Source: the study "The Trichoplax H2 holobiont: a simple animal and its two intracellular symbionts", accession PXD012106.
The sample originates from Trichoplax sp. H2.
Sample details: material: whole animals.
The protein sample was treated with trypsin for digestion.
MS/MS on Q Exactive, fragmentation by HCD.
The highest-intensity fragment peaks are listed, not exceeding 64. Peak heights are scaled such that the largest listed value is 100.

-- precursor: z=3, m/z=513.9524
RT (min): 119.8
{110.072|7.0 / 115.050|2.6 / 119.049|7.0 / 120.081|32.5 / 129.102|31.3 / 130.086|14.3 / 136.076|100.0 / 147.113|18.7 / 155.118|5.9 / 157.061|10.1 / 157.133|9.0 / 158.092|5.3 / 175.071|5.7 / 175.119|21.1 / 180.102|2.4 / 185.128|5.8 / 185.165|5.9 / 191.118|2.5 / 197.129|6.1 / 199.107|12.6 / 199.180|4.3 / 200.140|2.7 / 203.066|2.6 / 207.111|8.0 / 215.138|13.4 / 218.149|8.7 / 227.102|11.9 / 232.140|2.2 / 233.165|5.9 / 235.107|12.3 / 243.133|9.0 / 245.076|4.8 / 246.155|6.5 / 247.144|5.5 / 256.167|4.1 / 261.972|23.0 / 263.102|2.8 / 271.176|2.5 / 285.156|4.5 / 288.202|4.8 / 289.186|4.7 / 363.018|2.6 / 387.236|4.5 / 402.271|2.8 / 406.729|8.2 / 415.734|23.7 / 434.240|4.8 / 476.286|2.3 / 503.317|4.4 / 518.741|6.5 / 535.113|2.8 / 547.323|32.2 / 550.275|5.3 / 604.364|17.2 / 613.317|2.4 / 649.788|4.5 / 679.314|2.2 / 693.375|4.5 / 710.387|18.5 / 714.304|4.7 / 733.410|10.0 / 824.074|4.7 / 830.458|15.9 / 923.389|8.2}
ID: KYIAAYPETTLAAK
Confidence: 0.99
Cleavages seen: 10 of 13
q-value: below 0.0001
Source protein: Aminopeptidase (TRIADDRAFT_63982, B3S0G5)
Position in protein: 932-945
Neutral mass: 1538.835 Da
Peaks accounted for: 147.113 y1, 218.149 y2, 289.186 y3, 402.271 y4, 503.317 y5, 604.364 y6, 733.410 y7, 830.458 y8, 415.734 y8++, 476.286 b4, 547.323 b5, 710.387 b6, 129.102 y1-H2O, 130.086 y1-NH3, 200.140 y2-H2O, 271.176 y3-H2O, 406.729 y8-H2O++, 387.236 b3-H2O, 157.133 internal-IA-CO, 185.128 internal-IA, 197.129 internal-TL-H2O, 199.107 internal-PE-CO, 207.111 internal-AY-CO, 215.138 internal-TL, 227.102 internal-PE, 235.107 internal-AY, 256.167 internal-IAA, 613.317 internal-PETTLA, 136.076 immonium Y